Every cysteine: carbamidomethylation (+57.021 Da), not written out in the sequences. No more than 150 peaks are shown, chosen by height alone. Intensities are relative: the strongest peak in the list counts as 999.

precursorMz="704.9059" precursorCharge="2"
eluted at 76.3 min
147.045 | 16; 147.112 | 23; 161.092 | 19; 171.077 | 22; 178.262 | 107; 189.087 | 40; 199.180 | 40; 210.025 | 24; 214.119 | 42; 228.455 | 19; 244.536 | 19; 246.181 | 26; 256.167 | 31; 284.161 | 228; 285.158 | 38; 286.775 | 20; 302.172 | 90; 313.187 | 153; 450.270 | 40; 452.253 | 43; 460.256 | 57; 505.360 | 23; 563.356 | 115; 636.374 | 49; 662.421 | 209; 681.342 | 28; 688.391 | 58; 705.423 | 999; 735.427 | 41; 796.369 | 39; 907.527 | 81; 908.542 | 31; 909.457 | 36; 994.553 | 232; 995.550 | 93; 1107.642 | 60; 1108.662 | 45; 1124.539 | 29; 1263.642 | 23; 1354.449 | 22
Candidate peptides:
- STLISTAVALAAYK, almost certain, 99%
Molecular formula: C64H109N15O20 | Calculated monoisotopic mass: 1407.7973 Da | Intensity explained: 32% | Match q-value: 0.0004 | From protein: Xanthine dehydrogenase/oxidase (Xdh, Q00519) | Protein positions: 808-821 | Taxon: Mus musculus | Observed mass: 1407.797 Da
Annotation: 147.112 y1, 161.092 a2, 171.077 b2-H2O, 189.087 b2, 256.167 ALA internal, 284.161 b3-H2O, 302.172 b3, 452.253 y4, 636.374 y6, 735.427 y7, 907.527 y9, 994.553 y10, 995.550 y10 iso1, 1107.642 y11

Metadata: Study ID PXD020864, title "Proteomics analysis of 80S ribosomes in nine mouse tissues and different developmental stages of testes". The sample derives from Mus musculus. The study profiles the protein composition of 80S monosomes purified from nine adult mouse tissues to look for tissue-specific ribosome heterogeneity. It also profiles testes at 1, 2, 3 and 4 weeks after birth to follow ribosome composition during testis development. Experimental condition: material: liver; time: adult; extract: 80S ribosome (monosome) proteins. The protease used was trypsin. Instrument used: Orbitrap Fusion Lumos. Fragmentation used: HCD.